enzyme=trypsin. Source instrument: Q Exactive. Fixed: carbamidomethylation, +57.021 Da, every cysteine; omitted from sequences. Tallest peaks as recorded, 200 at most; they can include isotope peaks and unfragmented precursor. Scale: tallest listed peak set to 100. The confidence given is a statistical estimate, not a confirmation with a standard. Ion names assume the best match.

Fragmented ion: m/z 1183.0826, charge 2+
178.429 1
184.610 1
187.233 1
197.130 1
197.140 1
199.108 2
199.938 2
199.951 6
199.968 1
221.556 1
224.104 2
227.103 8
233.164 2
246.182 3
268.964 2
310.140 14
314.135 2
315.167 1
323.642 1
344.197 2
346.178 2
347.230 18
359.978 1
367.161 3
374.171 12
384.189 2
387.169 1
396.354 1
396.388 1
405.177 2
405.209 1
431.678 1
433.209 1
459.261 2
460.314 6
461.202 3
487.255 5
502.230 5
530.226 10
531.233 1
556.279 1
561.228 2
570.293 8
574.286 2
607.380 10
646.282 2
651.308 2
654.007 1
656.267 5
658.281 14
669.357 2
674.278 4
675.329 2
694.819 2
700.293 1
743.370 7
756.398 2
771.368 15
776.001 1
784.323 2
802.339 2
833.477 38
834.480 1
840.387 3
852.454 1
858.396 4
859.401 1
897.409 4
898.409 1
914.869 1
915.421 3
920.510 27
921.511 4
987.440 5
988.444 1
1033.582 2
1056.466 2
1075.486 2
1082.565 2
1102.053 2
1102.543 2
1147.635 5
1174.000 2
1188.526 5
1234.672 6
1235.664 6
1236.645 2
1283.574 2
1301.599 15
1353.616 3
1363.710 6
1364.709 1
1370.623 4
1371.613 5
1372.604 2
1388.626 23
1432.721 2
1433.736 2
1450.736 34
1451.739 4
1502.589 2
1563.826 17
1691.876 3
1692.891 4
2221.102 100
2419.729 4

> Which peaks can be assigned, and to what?
2221.10 is y20+; 833.48 is y7+; 1450.74 is y13+; 920.51 is y8+; 347.23 is y3+; 1563.83 is y14+; 310.14 is internal-PPD; 658.28 is internal-PPDGYQ; 374.17 is internal-PEF; 607.38 is y5+; 530.23 is internal-PPDGY; 227.10 is internal-PE; 1363.71 is y12+; 460.31 is y4+; 1234.67 is y11+; 487.26 is internal-PEFI; 656.27 is b7-H2O+; 1147.64 is y10+; 1451.74 is y13+ iso1; 674.28 is b7+; 897.41 is b9-H2O+; 1692.89 is y15+ iso1; 921.51 is y8+ iso1; 461.20 is internal-SPEF; 1691.88 is y15+; 246.18 is y2+; 367.16 is internal-PPDG; 915.42 is b9+; 802.34 is b8+; 784.32 is b8-H2O+; 1432.72 is y13-H2O+; 199.11 is internal-PE-CO; 1433.74 is y13-H2O+ iso1; 314.14 is internal-SPE; 646.28 is a7+; 1033.58 is y9+; 561.23 is internal-PDGYQ; 224.10 is b3-H2O+; 1102.05 is y20-H2O++; 315.17 is internal-SNI; 834.48 is y7+ iso1; 531.23 is internal-PPDGY iso1; 898.41 is b9-H2O+ iso1; 1364.71 is y12+ iso1

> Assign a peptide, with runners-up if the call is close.
GSPPDGYQISESNISPEFITVK (near certain)